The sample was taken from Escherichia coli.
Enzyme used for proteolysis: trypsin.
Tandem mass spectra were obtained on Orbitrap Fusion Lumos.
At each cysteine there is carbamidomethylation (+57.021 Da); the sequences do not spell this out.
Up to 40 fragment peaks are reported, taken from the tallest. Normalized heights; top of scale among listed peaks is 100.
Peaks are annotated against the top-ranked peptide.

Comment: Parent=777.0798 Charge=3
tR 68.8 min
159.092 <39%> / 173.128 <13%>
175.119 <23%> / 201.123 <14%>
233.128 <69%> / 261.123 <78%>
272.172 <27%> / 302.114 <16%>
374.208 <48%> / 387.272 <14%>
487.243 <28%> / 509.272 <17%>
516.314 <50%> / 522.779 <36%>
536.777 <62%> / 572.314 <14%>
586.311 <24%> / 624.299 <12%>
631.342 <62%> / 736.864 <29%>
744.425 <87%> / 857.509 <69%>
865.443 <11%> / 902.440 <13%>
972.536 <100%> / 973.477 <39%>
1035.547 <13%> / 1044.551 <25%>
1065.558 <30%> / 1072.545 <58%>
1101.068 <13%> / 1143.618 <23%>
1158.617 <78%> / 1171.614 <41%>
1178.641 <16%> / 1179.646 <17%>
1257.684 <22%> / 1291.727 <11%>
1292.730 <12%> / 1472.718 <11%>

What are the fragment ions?
y1 175.12, y3 387.27, y4 516.31, y5 631.34, y6 744.43, y7 857.51, y8 972.54, y9 1158.62, y10 1257.68, y17++ 1035.55, y18++ 1101.07, b7 902.44, b8 973.48, b8++ 487.24, b9 1072.55, b9++ 536.78, b10 1171.61, b10++ 586.31, b12 1472.72, b12++ 736.86, a9 1044.55, a10 1143.62, internal WD 302.11, imm(W) 159.09

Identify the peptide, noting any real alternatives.
1) KMVEREEAVVWDILDEVIR (almost certain, 99%)

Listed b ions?
b7, b8, b9, b10 and b12.

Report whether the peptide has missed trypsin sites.
2 skipped, after K1 and R5.

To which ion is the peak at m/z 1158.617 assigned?
m/z 1158.617 represents y9, namely the last 9 residues (WDILDEVIR), charge 1+.